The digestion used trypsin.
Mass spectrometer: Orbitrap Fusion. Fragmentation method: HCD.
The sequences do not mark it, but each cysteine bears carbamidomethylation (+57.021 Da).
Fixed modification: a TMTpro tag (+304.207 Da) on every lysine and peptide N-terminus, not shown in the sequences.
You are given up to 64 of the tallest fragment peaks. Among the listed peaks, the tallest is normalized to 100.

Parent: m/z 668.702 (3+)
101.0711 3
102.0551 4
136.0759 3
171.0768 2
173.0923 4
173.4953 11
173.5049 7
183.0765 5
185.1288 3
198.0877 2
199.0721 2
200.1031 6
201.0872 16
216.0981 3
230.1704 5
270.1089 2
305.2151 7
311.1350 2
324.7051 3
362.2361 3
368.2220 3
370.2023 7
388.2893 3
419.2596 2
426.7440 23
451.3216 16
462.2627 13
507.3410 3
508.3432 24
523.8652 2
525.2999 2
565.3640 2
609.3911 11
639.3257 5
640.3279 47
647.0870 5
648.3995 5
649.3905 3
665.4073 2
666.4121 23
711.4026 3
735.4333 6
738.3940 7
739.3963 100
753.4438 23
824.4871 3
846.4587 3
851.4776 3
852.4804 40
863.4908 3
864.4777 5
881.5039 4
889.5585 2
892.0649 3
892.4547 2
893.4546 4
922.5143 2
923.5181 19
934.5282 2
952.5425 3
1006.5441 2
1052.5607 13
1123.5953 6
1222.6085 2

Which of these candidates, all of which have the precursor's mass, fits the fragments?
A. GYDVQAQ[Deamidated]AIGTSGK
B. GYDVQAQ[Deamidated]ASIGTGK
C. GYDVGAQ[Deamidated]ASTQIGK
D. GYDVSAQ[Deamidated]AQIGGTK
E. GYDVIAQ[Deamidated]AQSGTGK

(E)
Matches (b and y ions) = 7 for A, 8 for B, 6 for C, 7 for D and 15 for E.

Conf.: 99%
Peak identities:
451.3216  y_1
508.3432  y_2
609.3911  y_3
666.4121  y_4
753.4438  y_5
881.5039  y_6
952.5425  y_7
362.2361  b_1
525.2999  b_2
640.3279  b_3
739.3963  b_4
852.4804  b_5
923.5181  b_6
1052.5607  b_7
1123.5953  b_8
648.3995  y_4-H2O
649.3905  y_4-NH3
324.7051  y_4-H2O^2
735.4333  y_5-H2O
368.2220  y_5-H2O^2
863.4908  y_6-H2O
864.4777  y_6-NH3
934.5282  y_7-H2O
711.4026  a_4
824.4871  a_5
173.0923  internal AQ[Deamidated]-CO
185.1288  internal IA
198.0877  internal QS-H2O
200.1031  internal AQ
201.0872  internal AQ[Deamidated]
216.0981  internal QS
101.0711  imm(Q)
136.0759  imm(Y)
305.2151  whole tag